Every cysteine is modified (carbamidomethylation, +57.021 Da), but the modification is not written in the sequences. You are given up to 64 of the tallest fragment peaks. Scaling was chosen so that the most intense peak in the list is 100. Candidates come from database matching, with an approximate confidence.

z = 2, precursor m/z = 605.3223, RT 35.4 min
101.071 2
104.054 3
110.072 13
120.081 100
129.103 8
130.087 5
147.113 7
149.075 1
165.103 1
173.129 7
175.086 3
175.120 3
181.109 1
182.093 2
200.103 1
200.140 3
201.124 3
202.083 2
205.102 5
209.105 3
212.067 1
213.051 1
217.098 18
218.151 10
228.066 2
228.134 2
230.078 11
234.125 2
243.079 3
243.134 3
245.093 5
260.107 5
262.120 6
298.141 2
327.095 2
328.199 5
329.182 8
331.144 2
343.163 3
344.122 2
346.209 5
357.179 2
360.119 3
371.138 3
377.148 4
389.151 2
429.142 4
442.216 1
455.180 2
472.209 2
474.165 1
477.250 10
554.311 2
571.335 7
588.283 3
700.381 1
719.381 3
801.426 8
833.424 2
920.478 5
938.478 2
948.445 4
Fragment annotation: 175.12 y1 +R, 571.34 y4 +PWI, 700.38 y5 +E, 801.43 y6 +T, 938.48 y7 +H, 201.12 b2 +SL, 554.31 y4-17, 920.48 y7-18, 173.13 a2, 110.07 imm. H
First choice: SLAHTEPWIR, 90%
Mods: none
Calculated monoisotopic mass: 1208.6302 Da
Bond coverage: 6 of 9
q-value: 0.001
Residues the ladder does not order: S1-L2, P7-I9
Likely also present: FNDNLEMQAK/2 at m/z 605.28, with 147.11 y1, 218.15 y2, 262.12 b2, 346.21 y3, 377.15 b3, 477.25 y4, 719.38 y6, 833.42 y7, 948.45 y8

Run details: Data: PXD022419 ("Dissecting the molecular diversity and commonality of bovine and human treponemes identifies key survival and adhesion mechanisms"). Peptides were produced with trypsin as the protease. Acquisition instrument: Q Exactive.